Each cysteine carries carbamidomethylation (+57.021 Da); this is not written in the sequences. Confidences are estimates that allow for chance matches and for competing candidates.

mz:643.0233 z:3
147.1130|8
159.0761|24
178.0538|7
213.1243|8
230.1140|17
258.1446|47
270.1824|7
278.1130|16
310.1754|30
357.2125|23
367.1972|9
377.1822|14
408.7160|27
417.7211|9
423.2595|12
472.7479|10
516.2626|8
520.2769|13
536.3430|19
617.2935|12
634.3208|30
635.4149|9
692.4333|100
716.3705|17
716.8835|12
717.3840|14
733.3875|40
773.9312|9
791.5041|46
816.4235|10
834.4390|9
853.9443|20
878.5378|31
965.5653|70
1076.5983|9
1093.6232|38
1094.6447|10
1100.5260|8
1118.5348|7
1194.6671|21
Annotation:
147.1130  y1
159.0761  b2
230.1140  int TQ
258.1446  b3
270.1824  int GVL
278.1130  int YN
310.1754  y2
357.2125  b4
377.1822  int VYN
423.2595  y3
520.2769  b5
536.3430  y4
617.2935  b6-NH3
634.3208  b6
635.4149  y5
692.4333  y6
733.3875  b7
791.5041  y7
816.4235  b8-H2O
834.4390  b8
878.5378  y8
965.5653  y9
1076.5983  y10-NH3
1093.6232  y10
1194.6671  y11
Likeliest peptide: TGVVYNVTQSSVGVLIYK (99%)
Modified residues: none
Molecular formula: C88H143N21O27
Calculated monoisotopic mass: 1926.0462 Da
Matched intensity: 79%
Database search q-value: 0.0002
Observed mass: 1926.048 Da

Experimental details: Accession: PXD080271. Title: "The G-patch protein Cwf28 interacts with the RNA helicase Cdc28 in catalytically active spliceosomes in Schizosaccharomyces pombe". Species of origin: Schizosaccharomyces pombe. The sample: strain: h- cwf28-TAP::KanMX4; genotype: Cwf28 C-terminally TAP-tagged; material: tandem affinity purification eluate from cells; treatment: bait: Cwf28-TAP; medium: YE + 5S, 32 °C; extract: tandem affinity purification, tryptic digest. Cleavage enzyme: trypsin. The spectra come from LTQ Orbitrap Elite, and fragmentation was by HCD.